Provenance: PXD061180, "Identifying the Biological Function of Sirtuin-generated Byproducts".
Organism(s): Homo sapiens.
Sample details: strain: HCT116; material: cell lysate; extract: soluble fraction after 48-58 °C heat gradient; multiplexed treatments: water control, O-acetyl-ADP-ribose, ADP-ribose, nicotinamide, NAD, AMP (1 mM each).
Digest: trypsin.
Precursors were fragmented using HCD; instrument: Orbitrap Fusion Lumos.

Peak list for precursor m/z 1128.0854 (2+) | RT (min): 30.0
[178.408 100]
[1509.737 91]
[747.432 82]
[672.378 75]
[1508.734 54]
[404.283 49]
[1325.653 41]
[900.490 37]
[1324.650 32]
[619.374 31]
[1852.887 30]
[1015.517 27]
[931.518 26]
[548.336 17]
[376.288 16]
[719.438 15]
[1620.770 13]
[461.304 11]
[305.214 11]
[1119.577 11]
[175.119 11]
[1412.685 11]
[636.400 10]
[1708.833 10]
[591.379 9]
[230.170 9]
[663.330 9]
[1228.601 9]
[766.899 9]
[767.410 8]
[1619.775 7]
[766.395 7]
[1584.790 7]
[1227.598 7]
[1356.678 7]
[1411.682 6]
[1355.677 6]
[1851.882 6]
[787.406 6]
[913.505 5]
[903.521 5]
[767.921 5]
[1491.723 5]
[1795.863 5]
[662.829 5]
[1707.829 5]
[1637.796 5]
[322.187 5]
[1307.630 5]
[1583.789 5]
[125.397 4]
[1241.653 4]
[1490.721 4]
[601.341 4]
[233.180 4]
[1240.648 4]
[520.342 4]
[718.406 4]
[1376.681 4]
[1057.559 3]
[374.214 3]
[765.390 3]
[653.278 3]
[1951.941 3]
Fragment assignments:
| m/z | ion |
|---|---|
| 175.119 | y1 +R |
| 374.214 | y3 +AQ |
| 601.341 | y6 +GGL |
| 672.378 | y7 +A |
| 787.406 | y8 +D |
| 900.490 | y9 +L |
| 1015.517 | y10 +D |
| 1227.598 | y12 +PD |
| 1324.650 | y13 +P |
| 662.829 | y13^2 |
| 1411.682 | y14 +S |
| 1508.734 | y15 +P |
| 1707.829 | y17 +AQ |
| 1851.882 | y19 +GS |
| 404.283 | b1 +[+304.2071]-V |
| 461.304 | b2 +G |
| 548.336 | b3 +S |
| 619.374 | b4 +A |
| 747.432 | b5 +Q |
| 931.518 | b7 +PS |
| 1240.648 | b10 +PPD |
| 1355.677 | b11 +D |
| 1583.789 | b13 +LD |
| 1307.630 | y13-NH3 |
| 1490.721 | y15-H2O |
| 1619.775 | y16-NH3 |
| 913.505 | b7-H2O |
| 1637.796 | b14-NH3 |
| 376.288 | a1 |
| 520.342 | a3 |
| 591.379 | a4 |
| 719.438 | a5 |
| 903.521 | a7 |
| 1119.577 | precursor-NH3^2 |
| 653.278 | internal PPDDLD |
| 305.214 | intact tag |
| 1228.601 | y12 13C |
| 1241.653 | b10 13C |
| 1325.653 | y13 13C |
| 1356.678 | b11 13C |
| 1491.723 | y15-H2O 13C |
| 1509.737 | y15 13C |
| 1584.790 | b13 13C |
| 1620.770 | y16-NH3 13C |
| 1708.833 | y17 13C |
Best match: [+304.2071]-VGSAQPSPPDDLDAGGLAQR (0.99)
Chemical formula: C89[13C]7H156N26[15N]2O34
Mass error: +2.1 ppm
Share of listed intensity explained: 77%
Bonds covered: 15 of 19
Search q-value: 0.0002
From protein: EH domain-binding protein 1-like protein 1 (EHBP1L1, Q8N3D4)
Measured neutral mass: 2254.156 Da
Order not shown by the fragments: P9-D10, G15-L17, A18-Q19